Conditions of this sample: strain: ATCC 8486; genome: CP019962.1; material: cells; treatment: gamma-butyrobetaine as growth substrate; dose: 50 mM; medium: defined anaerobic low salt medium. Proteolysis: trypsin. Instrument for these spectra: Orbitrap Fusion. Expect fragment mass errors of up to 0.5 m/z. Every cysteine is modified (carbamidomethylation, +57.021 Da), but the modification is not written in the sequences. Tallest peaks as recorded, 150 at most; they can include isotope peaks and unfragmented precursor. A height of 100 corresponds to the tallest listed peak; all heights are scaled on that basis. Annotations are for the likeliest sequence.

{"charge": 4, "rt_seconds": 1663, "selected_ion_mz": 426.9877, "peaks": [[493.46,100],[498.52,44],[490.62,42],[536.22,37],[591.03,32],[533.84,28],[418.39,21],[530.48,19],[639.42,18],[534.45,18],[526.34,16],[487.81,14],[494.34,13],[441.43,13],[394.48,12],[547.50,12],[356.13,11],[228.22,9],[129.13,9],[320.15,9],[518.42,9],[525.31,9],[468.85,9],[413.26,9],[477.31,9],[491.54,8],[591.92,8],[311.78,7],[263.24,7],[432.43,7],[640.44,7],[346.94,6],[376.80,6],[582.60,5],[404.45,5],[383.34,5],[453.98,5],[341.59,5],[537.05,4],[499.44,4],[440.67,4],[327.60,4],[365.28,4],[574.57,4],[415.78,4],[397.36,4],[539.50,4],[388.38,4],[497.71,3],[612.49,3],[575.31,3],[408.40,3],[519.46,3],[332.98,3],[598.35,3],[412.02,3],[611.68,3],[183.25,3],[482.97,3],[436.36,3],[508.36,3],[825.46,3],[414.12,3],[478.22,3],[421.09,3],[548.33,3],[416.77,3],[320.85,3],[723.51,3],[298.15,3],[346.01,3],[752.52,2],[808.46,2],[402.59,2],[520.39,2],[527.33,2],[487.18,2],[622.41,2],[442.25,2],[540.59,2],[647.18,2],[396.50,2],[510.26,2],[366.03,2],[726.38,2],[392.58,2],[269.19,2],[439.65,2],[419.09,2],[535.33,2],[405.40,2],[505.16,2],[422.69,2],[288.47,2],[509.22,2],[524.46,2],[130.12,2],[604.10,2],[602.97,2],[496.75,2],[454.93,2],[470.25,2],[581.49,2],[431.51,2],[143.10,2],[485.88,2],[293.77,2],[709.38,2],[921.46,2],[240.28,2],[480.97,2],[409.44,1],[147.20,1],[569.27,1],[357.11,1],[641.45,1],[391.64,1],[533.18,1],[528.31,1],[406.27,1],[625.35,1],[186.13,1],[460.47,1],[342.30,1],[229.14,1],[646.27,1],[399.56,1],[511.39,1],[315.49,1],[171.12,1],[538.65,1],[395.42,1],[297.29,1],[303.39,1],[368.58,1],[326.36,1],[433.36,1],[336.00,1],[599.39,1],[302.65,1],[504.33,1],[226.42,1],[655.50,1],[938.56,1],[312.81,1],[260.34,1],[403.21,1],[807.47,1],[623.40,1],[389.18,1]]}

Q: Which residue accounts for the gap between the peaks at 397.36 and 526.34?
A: Peak-to-peak difference 128.98; matches glutamate (E), residue mass 129.04.

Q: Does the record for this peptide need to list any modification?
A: No modification to report.

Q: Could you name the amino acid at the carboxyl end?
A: That is lysine (K).

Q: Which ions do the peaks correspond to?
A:
397.36: y3
526.34: y4
752.52: y6
498.52: y8(2+)
591.03: y10(2+)
394.48: y10(3+)
493.46: y13(3+)
536.22: y14(3+)
228.22: b2
525.31: b5
825.46: b8
413.26: b8(2+)
477.31: b9(2+)
723.51: b13(2+)
129.13: y1-18
320.15: b6(2+) or y5(2+)
533.84: y9(2+) or b10(2+)
639.42: y5 or b6
527.33: y4 13C

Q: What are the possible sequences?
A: VKPAENADQILEHLK (confident)

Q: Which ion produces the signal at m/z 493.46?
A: m/z: 493.46 | Ion: y13(3+) | Description: the last 13 residues (PAENADQILEHLK), charge 3+

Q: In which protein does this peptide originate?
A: thioredoxin-dependent peroxiredoxin (bcp, A0AAC9QU84), residues 137 to 151.